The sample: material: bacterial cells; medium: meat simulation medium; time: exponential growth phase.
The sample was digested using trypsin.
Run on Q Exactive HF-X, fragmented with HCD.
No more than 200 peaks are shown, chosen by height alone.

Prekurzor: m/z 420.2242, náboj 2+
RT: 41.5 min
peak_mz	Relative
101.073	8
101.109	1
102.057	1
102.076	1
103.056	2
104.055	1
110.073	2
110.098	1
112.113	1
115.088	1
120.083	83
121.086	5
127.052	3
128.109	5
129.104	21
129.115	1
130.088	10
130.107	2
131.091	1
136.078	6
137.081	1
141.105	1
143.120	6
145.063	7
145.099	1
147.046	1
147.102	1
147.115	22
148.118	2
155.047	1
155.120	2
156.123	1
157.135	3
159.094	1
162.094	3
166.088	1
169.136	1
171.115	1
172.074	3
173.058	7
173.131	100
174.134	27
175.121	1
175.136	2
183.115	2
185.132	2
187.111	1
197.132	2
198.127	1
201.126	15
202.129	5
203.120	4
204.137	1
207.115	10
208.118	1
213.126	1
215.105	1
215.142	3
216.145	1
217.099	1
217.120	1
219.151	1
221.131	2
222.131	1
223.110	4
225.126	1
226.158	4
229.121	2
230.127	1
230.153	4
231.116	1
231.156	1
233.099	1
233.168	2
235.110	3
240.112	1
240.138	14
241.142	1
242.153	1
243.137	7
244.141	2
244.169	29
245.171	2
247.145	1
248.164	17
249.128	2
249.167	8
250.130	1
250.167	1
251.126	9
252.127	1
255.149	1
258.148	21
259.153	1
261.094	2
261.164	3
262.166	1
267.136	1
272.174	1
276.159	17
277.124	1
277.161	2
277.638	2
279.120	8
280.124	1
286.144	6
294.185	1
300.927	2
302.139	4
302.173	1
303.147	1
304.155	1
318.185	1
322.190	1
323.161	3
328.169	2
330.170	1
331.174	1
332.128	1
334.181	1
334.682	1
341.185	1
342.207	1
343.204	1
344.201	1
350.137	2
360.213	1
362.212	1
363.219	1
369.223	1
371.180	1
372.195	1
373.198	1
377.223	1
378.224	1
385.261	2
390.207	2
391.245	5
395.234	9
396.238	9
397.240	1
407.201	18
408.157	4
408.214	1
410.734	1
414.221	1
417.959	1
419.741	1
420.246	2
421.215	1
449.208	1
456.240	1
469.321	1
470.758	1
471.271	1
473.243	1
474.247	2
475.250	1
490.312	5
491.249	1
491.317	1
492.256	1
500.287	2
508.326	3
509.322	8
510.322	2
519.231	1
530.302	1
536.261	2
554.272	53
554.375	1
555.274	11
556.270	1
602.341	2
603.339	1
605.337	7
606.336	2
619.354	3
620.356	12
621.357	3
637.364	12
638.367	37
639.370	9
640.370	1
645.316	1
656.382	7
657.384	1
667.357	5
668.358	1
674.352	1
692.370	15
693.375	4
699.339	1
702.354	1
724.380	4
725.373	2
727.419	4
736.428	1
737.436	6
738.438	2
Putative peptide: FSDVFPK - 99%
Modifications: none
Chemical formula: C41H58N8O11
Calculated monoisotopic mass: 838.4225 Da
Precursor mass error: +13.5 ppm
Cleavages seen: 6 of 6
Taxon: Carnobacterium divergens
Measured neutral mass: 838.434 Da
Residues whose order the peaks leave open: none
Peak identities: Imm-F 120.083, y2 244.169, y1 147.115, y1-H2O 129.104, y6 692.370, a2 207.115, y1-NH3 130.088, y5 605.337, Imm-F isotope 121.086, y4 490.312, y2-H2O 226.158, int(SDV) 302.139, y6 isotope 693.375, b2 235.110, y2 isotope 245.171, y1-H2O isotope 130.107, b3 350.137, y1 isotope 148.118, y5 isotope 606.336, b4 449.208, Imm-K 101.109, a4 421.215, y4 isotope 491.317, a2 isotope 208.118, b3-H2O 332.128, b2-H2O 217.099, int(VFP) 344.201, y1-NH3 isotope 131.091
Likely interfering peptide: TVELFTK/2 at m/z 419.24, with b2 201.126, y2 248.164, b3 330.170, y3 395.234, y5 637.364, y6 736.428